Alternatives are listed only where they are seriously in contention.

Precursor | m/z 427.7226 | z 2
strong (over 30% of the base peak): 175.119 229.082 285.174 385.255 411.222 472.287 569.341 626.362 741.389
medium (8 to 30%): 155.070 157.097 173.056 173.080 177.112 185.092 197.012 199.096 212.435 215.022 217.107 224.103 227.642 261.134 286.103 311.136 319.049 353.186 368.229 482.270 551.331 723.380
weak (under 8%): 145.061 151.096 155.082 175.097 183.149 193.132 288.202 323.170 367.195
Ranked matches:
  (ac)-ADGPSPIR (confidence 99%)
Mods: acetylation on the N-terminus
Formula: C36H59N11O13
Mass error: +1.5 ppm
Backbone bonds with an ion: 7 of 7
Source protein: Uncharacterized protein (CHLRE_12g532100v5, A0A2K3D4W3)
Protein positions: 2-9
Protein's organism: Chlamydomonas reinhardtii
Order not shown by the fragments: none
Assigned peaks: {"internal-DG-CO": 145.061, "internal-GP": 155.082, "internal-PS-CO": 157.097, "internal-DG": 173.056, "y1": 175.119, "internal-PS": 185.092, "y4-H2O++": 227.642, "b2": 229.082, "y5++": 285.174, "b3": 286.103, "y2": 288.202, "y3-NH3": 368.229, "y3": 385.255, "y4": 472.287, "y5-H2O": 551.331, "y5": 569.341, "y6": 626.362, "y7-H2O": 723.380, "y7": 741.389}

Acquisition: Taxonomy: Chlamydomonas reinhardtii. Sample details: material: cells; extract: N-terminal peptides enriched by strong cation exchange; mix: wild type (light label) and metacaspase mutant (heavy label). The digestion used trypsin. Fragment spectra were generated by HCD and measured on Q Exactive HF.